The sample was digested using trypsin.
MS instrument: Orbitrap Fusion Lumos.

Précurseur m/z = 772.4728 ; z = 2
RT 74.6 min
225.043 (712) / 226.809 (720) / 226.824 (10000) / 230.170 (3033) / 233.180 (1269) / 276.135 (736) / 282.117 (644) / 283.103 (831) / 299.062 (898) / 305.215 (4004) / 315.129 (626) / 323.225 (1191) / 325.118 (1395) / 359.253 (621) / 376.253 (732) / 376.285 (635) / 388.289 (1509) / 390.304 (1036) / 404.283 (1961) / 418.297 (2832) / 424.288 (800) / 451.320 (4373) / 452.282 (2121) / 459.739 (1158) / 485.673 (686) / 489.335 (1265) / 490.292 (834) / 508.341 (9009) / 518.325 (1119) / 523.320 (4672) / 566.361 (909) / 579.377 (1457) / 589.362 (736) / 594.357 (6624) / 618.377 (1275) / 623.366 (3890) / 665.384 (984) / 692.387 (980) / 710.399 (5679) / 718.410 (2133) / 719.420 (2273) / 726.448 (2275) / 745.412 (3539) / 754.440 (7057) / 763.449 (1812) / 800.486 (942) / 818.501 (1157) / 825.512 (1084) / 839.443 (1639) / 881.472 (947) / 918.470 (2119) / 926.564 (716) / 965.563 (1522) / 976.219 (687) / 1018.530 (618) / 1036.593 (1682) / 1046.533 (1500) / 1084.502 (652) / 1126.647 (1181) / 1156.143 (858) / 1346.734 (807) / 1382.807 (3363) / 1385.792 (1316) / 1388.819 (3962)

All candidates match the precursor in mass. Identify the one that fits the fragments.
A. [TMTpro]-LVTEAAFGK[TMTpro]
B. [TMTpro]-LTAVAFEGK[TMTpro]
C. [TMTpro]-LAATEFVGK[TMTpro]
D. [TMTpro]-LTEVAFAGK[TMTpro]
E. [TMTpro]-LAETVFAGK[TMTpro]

Best fit: E
b and y ions that find a matching peak: 7 for A, 5 for B, 6 for C, 9 for D and 14 for E.

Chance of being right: 99%
Matched peaks:
  508.34 y2
  451.32 y1
  305.22 whole tag
  418.30 b1
  726.45 y4
  719.42 b4
  1036.59 b7
  965.56 b6
  579.38 y3
  618.38 b3
  489.34 b2
  1126.65 y8
  818.50 b5
  825.51 y5
  390.30 a1
  800.49 b5-H2O
  276.14 int(FAG)
  926.56 y6